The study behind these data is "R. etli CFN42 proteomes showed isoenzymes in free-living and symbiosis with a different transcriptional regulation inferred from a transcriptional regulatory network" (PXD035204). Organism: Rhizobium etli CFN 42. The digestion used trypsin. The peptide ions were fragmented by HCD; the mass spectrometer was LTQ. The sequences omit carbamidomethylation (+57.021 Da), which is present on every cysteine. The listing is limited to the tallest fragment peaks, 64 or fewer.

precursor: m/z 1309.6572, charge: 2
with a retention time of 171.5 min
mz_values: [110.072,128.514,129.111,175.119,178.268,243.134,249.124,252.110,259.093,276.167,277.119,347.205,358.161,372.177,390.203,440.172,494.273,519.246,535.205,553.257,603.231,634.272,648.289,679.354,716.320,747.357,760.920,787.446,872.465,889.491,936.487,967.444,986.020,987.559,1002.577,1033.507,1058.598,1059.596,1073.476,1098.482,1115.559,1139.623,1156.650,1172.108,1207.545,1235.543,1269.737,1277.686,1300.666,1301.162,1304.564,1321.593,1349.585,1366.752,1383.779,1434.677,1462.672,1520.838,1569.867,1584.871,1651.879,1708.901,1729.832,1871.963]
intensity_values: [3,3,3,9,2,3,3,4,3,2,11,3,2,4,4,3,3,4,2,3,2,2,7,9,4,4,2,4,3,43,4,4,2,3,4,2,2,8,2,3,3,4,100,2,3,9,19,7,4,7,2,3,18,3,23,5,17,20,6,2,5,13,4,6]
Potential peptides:
* FEIEEVYGMHNLPGLPIGQFATR: 99%
Elemental formula: C120H180N30O34S
Precursor error: -0.0 ppm
Source protein: Hyppurate hydrolase protein (hipO, Q2K3K5)
Species: Rhizobium etli
Assigned peaks:
imm H 110.072
y1 175.119
int. EI 243.134
a2 249.124
int. HN 252.110
int. EE 259.093
y2 276.167
b2 277.119
y3 347.205
int. EEV 358.161
int. EIE 372.177
b3 390.203
int. GMHN 440.172
y4 494.273
b4 519.246
b5 648.289
y6 679.354
b6 747.357
y14++ 760.920
y8-NH3 872.465
y8 889.491
y17++ 936.487
b8 967.444
y18++ 986.020
y9 1002.577
y10 1059.596
b9 1098.482
y11-NH3 1139.623
y11 1156.650
a10 1207.545
b10 1235.543
y12 1269.737
precursor-H2O++ 1300.666
precursor-H2O++ iso1 1301.162
a11 1321.593
b11 1349.585
y13-NH3 1366.752
y13 1383.779
a12 1434.677
b12 1462.672
y14 1520.838
y15 1651.879
y16 1708.901
b15 1729.832
y17 1871.963